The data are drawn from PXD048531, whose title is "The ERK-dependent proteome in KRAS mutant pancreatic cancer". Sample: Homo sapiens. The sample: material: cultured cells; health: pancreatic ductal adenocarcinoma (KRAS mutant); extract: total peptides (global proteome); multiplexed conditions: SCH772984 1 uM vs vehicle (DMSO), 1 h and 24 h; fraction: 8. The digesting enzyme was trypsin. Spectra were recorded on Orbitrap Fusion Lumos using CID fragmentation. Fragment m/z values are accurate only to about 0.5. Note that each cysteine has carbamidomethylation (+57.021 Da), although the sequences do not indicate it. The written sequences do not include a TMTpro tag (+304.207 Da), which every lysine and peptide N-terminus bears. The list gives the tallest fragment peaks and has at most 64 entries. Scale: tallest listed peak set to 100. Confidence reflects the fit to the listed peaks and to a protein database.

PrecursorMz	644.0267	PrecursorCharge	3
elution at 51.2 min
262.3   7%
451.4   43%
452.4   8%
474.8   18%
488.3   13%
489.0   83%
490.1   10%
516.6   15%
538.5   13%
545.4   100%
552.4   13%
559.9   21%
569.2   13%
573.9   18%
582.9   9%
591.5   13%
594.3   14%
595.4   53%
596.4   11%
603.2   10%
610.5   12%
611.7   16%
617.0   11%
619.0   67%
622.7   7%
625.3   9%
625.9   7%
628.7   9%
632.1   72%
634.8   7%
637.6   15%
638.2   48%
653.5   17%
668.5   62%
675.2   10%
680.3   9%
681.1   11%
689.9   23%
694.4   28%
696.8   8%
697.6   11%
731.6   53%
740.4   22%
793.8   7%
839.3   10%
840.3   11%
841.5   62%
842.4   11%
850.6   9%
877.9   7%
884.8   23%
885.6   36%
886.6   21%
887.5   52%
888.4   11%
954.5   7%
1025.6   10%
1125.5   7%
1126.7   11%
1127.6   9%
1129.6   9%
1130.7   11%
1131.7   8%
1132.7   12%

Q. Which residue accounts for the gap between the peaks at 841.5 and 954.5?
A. A residue mass of 113.1, that of leucine or isoleucine (L/I), matches the observed gap of 113.0.

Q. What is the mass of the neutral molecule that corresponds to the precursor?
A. 1929.058 Da, from (m/z − 1.00728) × 3.

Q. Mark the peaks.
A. 451.4 is y1, 538.5 is y2, 595.4 is y3, 694.4 is y4, 841.5 is y5, 954.5 is y6, 603.2 is y8(2+), 839.3 is b4, 489.0 is b5(2+), 545.4 is b6(2+), 619.0 is b7(2+), 696.8 is b9(2+), 731.6 is b10-H2O(2+), 740.4 is b10(2+) or y10-H2O(2+), 638.2 is prec-H2O(3+), 452.4 is y1 13C, 842.4 is y5 13C

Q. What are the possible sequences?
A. QYENHIFVGSK
Confidence: 0.99

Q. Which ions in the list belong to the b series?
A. b4, b5, b6, b7 and b9.

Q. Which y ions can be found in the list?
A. y1, y2, y3, y4, y5, y6 and y8.